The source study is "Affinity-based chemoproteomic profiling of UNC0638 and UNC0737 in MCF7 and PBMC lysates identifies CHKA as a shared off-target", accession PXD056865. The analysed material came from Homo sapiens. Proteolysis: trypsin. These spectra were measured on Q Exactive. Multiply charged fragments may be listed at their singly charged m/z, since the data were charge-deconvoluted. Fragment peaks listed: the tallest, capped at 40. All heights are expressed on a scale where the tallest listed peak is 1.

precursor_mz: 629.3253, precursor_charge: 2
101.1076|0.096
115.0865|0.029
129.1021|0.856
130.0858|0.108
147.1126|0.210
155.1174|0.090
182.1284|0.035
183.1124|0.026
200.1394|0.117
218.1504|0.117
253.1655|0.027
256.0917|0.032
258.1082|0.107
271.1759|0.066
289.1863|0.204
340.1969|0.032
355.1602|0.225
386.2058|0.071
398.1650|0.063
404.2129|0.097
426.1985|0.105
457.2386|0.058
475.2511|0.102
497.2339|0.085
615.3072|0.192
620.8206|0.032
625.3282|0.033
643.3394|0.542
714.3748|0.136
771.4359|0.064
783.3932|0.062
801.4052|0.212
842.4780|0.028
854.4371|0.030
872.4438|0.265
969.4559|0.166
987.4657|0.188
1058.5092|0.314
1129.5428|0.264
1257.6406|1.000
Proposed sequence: KKEPGDQEGAAK (90%)
Mods: none | Monoisotopic mass: 1256.6361 Da | Protein match: Chromodomain-helicase-DNA-binding protein 6 (CHD6, Q8TD26) | Protein positions: 98-109 | Taxon: Homo sapiens | Measured neutral mass: 1256.636 Da | Order taken from the database: K2-Q7, E8-G9
Annotated peaks: 147.1126: y1, 218.1504: y2, 289.1863: y3, 475.2511: y5, 1129.5428: y11, 783.3932: b7, 969.4559: b9, 129.1021: y1-H2O, 130.0858: y1-NH3, 200.1394: y2-H2O, 271.1759: y3-H2O, 457.2386: y5-H2O, 101.1076: a1, 620.8206: precursor-NH3^2, 1257.6406: precursor, 258.1082: EGA internal, 398.1650: PGDQ internal